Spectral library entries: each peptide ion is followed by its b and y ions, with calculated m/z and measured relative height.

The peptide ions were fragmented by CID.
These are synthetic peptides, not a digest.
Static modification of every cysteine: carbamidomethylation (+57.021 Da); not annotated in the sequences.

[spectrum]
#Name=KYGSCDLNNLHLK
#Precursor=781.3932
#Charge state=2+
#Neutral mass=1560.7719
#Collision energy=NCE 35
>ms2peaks
1433.684 : 14% = y12
1415.674 : 5% = b12
1302.590 : 16% = b11
1270.621 : 29% = y11
1213.599 : 6% = y10
1165.531 : 32% = b10
1126.567 : 10% = y9
1052.447 : 8% = b9
966.537 : 9% = y8
938.404 : 5% = b8
851.510 : 27% = y7
824.361 : 6% = b7
738.426 : 18% = y6
717.346 : 100% = y12^2
711.277 : 25% = b6
708.340 : 76% = b12^2
651.798 : 73% = b11^2
635.814 : 10% = y11^2
624.383 : 8% = y5
607.303 : 5% = y10^2
596.250 : 4% = b5
583.269 : 8% = b10^2
563.787 : 4% = y9^2
526.727 : 2% = b9^2
510.340 : 8% = y4
483.772 : 2% = y8^2
469.705 : 1% = b8^2
426.259 : 2% = y7^2
397.256 : 11% = y3
356.142 : 1% = b6^2
349.187 : 2% = b3
292.166 : 4% = b2
260.197 : 5% = y2

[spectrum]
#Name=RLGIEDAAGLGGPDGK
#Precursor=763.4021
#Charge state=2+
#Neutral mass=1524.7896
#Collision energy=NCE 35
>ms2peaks
1379.691 : 14% = b15
1369.696 : 6% = y15
1322.670 : 94% = b14
1256.612 : 7% = y14
1207.643 : 2% = b13
1199.590 : 1% = y13
1110.590 : 49% = b12
1086.506 : 4% = y12
1053.569 : 44% = b11
996.547 : 79% = b10
957.464 : 19% = y11
883.463 : 26% = b9
842.437 : 72% = y10
826.442 : 37% = b8
771.400 : 6% = y9
755.405 : 69% = b7
700.362 : 32% = y8
690.349 : 6% = b15^2
685.352 : 20% = y15^2
684.367 : 100% = b6
661.839 : 7% = b14^2
643.341 : 13% = y7
628.810 : 1% = y14^2
604.325 : 3% = b13^2
600.299 : 3% = y13^2
569.341 : 19% = b5
555.799 : 2% = b12^2
543.757 : 1% = y12^2
530.257 : 48% = y6
527.288 : 2% = b11^2
498.777 : 2% = b10^2
479.235 : 2% = y11^2
473.235 : 23% = y5
442.235 : 3% = b9^2
440.298 : 4% = b4
421.722 : 1% = y10^2
416.214 : 14% = y4
327.214 : 8% = b3
319.161 : 2% = y3
270.192 : 6% = b2

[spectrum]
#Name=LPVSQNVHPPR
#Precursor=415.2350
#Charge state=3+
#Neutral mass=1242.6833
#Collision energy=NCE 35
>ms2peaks
565.807 : 74% = y10^2
517.281 : 100% = y9^2
506.283 : 5% = y4
467.746 : 26% = y8^2
438.240 : 7% = b8^2
424.230 : 5% = y7^2
369.224 : 19% = y3
211.144 : 7% = b2

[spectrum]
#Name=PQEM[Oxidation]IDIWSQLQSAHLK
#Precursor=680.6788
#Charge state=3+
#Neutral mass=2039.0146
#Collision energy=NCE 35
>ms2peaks
1357.646 : 2% = b11
1244.562 : 8% = b10
1197.637 : 14% = y10
1116.503 : 10% = b9
1029.471 : 36% = b8
1011.558 : 42% = y9
971.988 : 15% = y16^2
947.462 : 44% = b16^2
924.526 : 32% = y8
907.959 : 100% = y15^2
890.920 : 51% = b15^2
843.392 : 86% = b7
796.468 : 69% = y7
769.920 : 12% = y13^2
730.308 : 47% = b6
713.378 : 14% = y12^2
655.864 : 25% = y11^2
615.281 : 41% = b5
599.322 : 42% = y10^2
555.325 : 58% = y5
506.283 : 31% = y9^2
502.197 : 17% = b4
468.293 : 25% = y4
462.767 : 7% = y8^2
398.737 : 14% = y7^2
397.256 : 27% = y3
355.161 : 19% = b3
342.195 : 3% = y6^2
278.166 : 3% = y5^2
260.197 : 14% = y2
234.650 : 3% = y4^2
226.119 : 20% = b2
199.132 : 3% = y3^2